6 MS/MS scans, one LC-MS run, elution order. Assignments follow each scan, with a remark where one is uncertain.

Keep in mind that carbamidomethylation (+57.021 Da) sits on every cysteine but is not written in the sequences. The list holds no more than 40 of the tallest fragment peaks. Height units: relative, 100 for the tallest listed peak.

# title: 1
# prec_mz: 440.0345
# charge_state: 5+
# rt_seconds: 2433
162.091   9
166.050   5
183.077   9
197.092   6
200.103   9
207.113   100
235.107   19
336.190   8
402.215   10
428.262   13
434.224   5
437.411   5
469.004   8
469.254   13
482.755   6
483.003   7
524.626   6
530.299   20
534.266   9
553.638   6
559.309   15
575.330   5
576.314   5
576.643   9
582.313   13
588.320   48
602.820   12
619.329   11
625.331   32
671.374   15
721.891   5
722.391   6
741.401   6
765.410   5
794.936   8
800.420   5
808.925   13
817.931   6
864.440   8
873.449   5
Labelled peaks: 434.224 [y(4)], 582.313 [y(9)(2+)], 794.936 [y(13)(2+)], 530.299 [y(13)(3+)], 559.309 [y(14)(3+) +S], 235.107 [b(2) +SF], 873.449 [b(15)-17(2+)], 207.113 [a(2)], 200.103 [internal-AQ]
Possible identities:
* SFAQSSGLVRHWRIHTGEK, 90%
Protein: Zinc finger protein with KRAB and SCAN domains 8 (ZKSCAN8, Q15776); Protein's organism: Homo sapiens

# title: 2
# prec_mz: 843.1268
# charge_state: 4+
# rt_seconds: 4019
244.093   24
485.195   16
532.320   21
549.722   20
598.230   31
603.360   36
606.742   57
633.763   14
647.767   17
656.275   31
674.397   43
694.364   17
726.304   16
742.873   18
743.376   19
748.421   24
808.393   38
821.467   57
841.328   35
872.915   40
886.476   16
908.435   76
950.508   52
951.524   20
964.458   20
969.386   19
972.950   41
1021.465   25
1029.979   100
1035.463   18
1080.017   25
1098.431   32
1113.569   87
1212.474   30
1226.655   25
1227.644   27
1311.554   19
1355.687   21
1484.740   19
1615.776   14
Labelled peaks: 532.320 [y(4)], 603.360 [y(5) +A], 674.397 [y(6) +A], 821.467 [y(7) +F], 950.508 [y(8) +E], 1113.569 [y(9) +Y], 1226.655 [y(10) +I], 1355.687 [y(11) +E], 1484.740 [y(12) +E], 742.873 [y(12)(2+)], 1615.776 [y(13) +M], 808.393 [y(13)(2+)], 872.915 [y(14)(2+) +E], 908.435 [y(15)(2+) +A], 972.950 [y(16)(2+) +E], 1029.979 [y(17)(2+) +N], 726.304 [b(6)], 841.328 [b(7) +D], 969.386 [b(8) +Q], 485.195 [b(8)(2+)], 1098.431 [b(9) +E], 549.722 [b(9)(2+)], 1212.474 [b(10) +N], 606.742 [b(10)(2+)], 1311.554 [b(11) +V], 656.275 [b(11)(2+)], 1021.465 [y(17)-17(2+)], 598.230 [b(10)-17(2+)], 647.767 [b(11)-17(2+)], 244.093 [internal-DQ], 743.376 [y(12)(2+) isotope]
Possible identities:
* SKDHEEDQENVNEAEMEEIYEFAATQRK, 99%
Protein: Structure-specific endonuclease subunit SLX4 (SLX4, Q8IY92); Protein's organism: Homo sapiens

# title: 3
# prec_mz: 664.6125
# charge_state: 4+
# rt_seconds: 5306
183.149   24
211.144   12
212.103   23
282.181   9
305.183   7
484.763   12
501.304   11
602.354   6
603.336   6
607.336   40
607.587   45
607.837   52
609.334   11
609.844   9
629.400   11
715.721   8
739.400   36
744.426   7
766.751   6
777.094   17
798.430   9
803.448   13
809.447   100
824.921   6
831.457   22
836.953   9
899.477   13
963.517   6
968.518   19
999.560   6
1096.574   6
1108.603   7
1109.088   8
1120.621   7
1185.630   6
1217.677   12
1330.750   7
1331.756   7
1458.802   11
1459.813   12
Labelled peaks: 305.183 [y(3) +GTK], 501.304 [y(5) +PV], 629.400 [y(6) +K], 744.426 [y(7) +D], 831.457 [y(8) +S], 968.518 [y(9) +H], 484.763 [y(9)(2+)], 1096.574 [y(10) +Q], 824.921 [y(14)(2+)], 715.721 [y(18)(3+)], 1108.603 [y(19)(2+) +A], 739.400 [y(19)(3+)], 777.094 [y(20)(3+) +L], 809.447 [y(21)(3+) +P], 607.336 [y(21)(4+)], 212.103 [b(2)-18], 183.149 [internal-PL-28], 211.144 [internal-PL], 282.181 [internal-PLA], 607.587 [y(21)(4+) isotope], 607.837 [y(21)(4+) 2nd isotope]
Possible identities:
* [+43.0058]-SVPLALQRVFYELQHSDKPVGTK, 99%
Protein: Ubiquitin carboxyl-terminal hydrolase 7 (USP7, Q93009); Protein's organism: Homo sapiens

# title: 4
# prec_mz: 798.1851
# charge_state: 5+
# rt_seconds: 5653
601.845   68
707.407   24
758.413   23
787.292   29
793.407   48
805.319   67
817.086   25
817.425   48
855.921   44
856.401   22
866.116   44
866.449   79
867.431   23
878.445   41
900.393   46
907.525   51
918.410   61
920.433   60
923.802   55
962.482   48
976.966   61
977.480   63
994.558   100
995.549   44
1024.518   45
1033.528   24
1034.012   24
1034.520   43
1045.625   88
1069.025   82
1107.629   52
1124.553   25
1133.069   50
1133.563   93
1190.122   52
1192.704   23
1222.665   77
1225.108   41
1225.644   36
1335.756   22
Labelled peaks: 855.921 [y(15)(2+)], 920.433 [y(16)(2+) +E], 976.966 [y(17)(2+) +L], 1033.528 [y(18)(2+) +L], 1069.025 [y(19)(2+) +A], 1133.069 [y(20)(2+) +Q], 793.407 [y(21)(3+) +I], 1225.108 [y(22)(2+) +A], 817.086 [y(22)(3+)], 866.116 [y(23)(3+) +F], 805.319 [b(8)], 918.410 [b(9) +I], 1024.518 [y(18)-18(2+)], 1124.553 [y(20)-17(2+)], 787.292 [b(8)-18], 900.393 [b(9)-18], 817.425 [y(22)(3+) isotope], 866.449 [y(23)(3+) isotope], 1133.563 [y(20)(2+) isotope]
Possible identities:
* MQGTN[+0.9840]GSQIWDTAFAIQALLEAGGHHRPEFSSCLQK, 70%
* MQGTNGSQ[+0.9840]IWDTAFAIQALLEAGGHHRPEFSSCLQK, 10%
* MQ[+0.9840]GTNGSQIWDTAFAIQALLEAGGHHRPEFSSCLQK, 10%
Positional isomers that this scan does not fully resolve.
Protein: Lanosterol synthase (LSS, P48449); Protein's organism: Homo sapiens

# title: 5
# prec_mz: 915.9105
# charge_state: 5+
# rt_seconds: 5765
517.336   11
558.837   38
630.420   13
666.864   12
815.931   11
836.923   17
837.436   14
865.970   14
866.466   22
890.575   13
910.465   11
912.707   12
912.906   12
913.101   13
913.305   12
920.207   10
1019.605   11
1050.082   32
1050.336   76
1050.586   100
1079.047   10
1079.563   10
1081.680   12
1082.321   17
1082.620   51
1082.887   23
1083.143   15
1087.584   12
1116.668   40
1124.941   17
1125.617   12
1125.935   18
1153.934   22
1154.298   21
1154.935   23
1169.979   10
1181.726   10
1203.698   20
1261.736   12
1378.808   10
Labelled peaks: 517.336 [y(5)], 630.420 [y(6) +L], 890.575 [y(8) +FL], 1019.605 [y(9) +E], 1116.668 [y(10) +P], 558.837 [y(10)(2+)], 1203.698 [y(11) +S], 1081.680 [y(20)(2+)], 1181.726 [y(22)(2+) +SI], 1261.736 [y(23)(2+) +C], 1378.808 [y(25)(2+) +PH], 666.864 [b(11)(2+)], 836.923 [b(14)(2+) +PQD], 910.465 [b(15)(2+) +F], 1124.941 [b(29)(3+)], 1153.934 [b(30)(3+) +S]
Possible identities:
* SYKPQRVVITCPQDFPHCSIPLRVGLPLLSPEFLLTGVLK, 90%
Protein: Mediator of DNA damage checkpoint protein 1 (MDC1, Q14676); Protein's organism: Homo sapiens

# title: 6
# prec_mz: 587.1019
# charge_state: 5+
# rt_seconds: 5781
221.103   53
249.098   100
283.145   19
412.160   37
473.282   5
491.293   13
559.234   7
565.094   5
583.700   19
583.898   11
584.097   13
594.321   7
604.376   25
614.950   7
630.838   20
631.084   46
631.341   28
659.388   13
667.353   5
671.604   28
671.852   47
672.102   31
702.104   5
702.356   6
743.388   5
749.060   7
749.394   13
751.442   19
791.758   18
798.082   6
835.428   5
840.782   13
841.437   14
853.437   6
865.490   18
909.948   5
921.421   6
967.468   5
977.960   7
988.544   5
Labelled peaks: 491.293 [y(4)], 604.376 [y(5) +L], 751.442 [y(6) +F], 865.490 [y(7) +N], 791.758 [y(19)(3+)], 840.782 [y(20)(3+) +F], 249.098 [b(2) +[-17.0265]-QH], 412.160 [b(3) +Y], 559.234 [b(4) +F], 473.282 [y(4)-18], 221.103 [a(2)], 583.700 [precursor-17(5+)], 583.898 [precursor-17(5+) isotope], 584.097 [precursor-17(5+) 2nd isotope]
Possible identities:
* [-17.0265]-QHYFIDRDGQMFRYILNFLRTSK, 90%
Protein: BTB/POZ domain-containing protein KCTD1 (KCTD1, Q719H9); Protein's organism: Homo sapiens

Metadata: The material is from Homo sapiens. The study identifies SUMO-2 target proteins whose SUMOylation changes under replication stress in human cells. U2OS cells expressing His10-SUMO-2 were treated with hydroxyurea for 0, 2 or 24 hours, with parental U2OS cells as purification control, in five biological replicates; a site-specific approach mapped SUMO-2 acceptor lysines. Experimental condition: strain: U2OS; treatment: hydroxyurea; time: 24 h; extract: His10-SUMO-2 conjugate purification (denaturing). The protein sample was treated with trypsin for digestion. The peptide ions were fragmented by HCD.